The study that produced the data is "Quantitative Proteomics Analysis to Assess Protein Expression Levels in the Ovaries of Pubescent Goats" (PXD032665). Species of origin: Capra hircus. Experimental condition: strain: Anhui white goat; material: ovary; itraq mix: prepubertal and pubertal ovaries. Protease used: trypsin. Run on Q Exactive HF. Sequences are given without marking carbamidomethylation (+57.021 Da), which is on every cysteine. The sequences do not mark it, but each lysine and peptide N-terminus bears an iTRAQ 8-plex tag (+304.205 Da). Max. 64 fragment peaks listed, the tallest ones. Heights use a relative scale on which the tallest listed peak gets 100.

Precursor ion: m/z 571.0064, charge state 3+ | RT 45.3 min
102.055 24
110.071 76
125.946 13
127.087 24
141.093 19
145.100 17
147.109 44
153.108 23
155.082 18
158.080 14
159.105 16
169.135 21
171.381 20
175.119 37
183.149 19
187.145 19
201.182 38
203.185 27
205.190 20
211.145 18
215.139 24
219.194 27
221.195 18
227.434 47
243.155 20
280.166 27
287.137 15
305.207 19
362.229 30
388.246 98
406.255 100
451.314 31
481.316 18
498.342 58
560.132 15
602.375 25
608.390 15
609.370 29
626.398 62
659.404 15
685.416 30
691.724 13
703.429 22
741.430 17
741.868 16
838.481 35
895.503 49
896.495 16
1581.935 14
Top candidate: TPVTLGPDQPLLR, 0.99
Molecular formula: C70[13C]7H131N20[15N]O22 | Calculated mass: 1709.9983 Da | Precursor error: -0.5 ppm | Intensity explained: 34% | Bond coverage: 9 of 12 | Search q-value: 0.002
Fragment assignments:
102.055 24 n/a
110.071 76 n/a
125.946 13 n/a
127.087 24 n/a
141.093 19 n/a
145.100 17 n/a
147.109 44 n/a
153.108 23 n/a
155.082 18 n/a
158.080 14 n/a
159.105 16 n/a
169.135 21 n/a
171.381 20 n/a
175.119 37 y1
183.149 19 n/a
187.145 19 n/a
201.182 38 n/a
203.185 27 n/a
205.190 20 n/a
211.145 18 n/a
215.139 24 n/a
219.194 27 n/a
221.195 18 n/a
227.434 47 n/a
243.155 20 n/a
280.166 27 n/a
287.137 15 n/a
305.207 19 n/a
362.229 30 n/a
388.246 98 n/a
406.255 100 b1
451.314 31 n/a
481.316 18 y4-NH3
498.342 58 y4
560.132 15 n/a
602.375 25 b3
608.390 15 n/a
609.370 29 y5-NH3
626.398 62 y5
659.404 15 n/a
685.416 30 b4-H2O
691.724 13 n/a
703.429 22 b4
741.430 17 y6
741.868 16 n/a
838.481 35 y7
895.503 49 y8
896.495 16 n/a
1581.935 14 n/a